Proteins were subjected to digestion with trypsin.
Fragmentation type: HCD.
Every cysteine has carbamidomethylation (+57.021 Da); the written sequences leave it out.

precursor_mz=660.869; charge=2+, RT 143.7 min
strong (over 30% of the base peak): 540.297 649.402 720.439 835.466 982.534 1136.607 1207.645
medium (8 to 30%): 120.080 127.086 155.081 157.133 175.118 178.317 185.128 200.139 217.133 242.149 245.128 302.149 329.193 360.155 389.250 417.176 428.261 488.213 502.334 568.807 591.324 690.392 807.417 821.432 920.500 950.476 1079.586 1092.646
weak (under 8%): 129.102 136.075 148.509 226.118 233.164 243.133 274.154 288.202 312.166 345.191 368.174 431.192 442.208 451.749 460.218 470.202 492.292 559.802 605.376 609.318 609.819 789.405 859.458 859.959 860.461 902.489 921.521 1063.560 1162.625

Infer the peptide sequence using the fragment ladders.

Precursor m/z 660.869, charge 2+, neutral mass 1319.723 Da.

y series read C-terminus first; origin at water plus a proton (19.018):
y1 175.118: +156.100 = R
y2 288.202: +113.084 = L/I
y3 389.250: +101.048 = T
y4 502.334: +113.084 = L/I
y5 649.402: +147.068 = F
y6 720.439: +71.037 = A
y7 835.466: +115.027 = D
y8 982.534: +147.068 = F
y9 1079.586: +97.052 = P
y10 1136.607: +57.021 = G
y11 1207.645: +71.038 = A
Intact peptide (MH+) less the final y ion: 113.09 = L/I

For the b series, read from the N-terminus and start from a proton (1.007):
b2 185.128: +184.121 = a gap that could be A + L/I
b3 242.149: +57.021 = G

Matched to IAGPFDAFLTLR, 1319.724 Da calc. Caveat: nothing in these steps tells L from I.

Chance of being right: 0.99
Marked peaks: immonium F = 120.080; int GP-CO = 127.086; int GP = 155.081; a_2 = 157.133; y_1 = 175.118; b_2 = 185.128; int PF-CO = 217.133; int AGP = 226.118; b_3 = 242.149; int PF = 245.128; y_2 = 288.202; int GPF = 302.149; int PFD = 360.155; y_3 = 389.250; int GPFD = 417.176; int PFDA = 431.192; y_4 = 502.334; y_9 2+ = 540.297; y_10-H2O 2+ = 559.802; y_10 2+ = 568.807; y_5 = 649.402; y_6 = 720.439; y_7 = 835.466; y_8 = 982.534; y_9 = 1079.586; y_10 = 1136.607; y_11 = 1207.645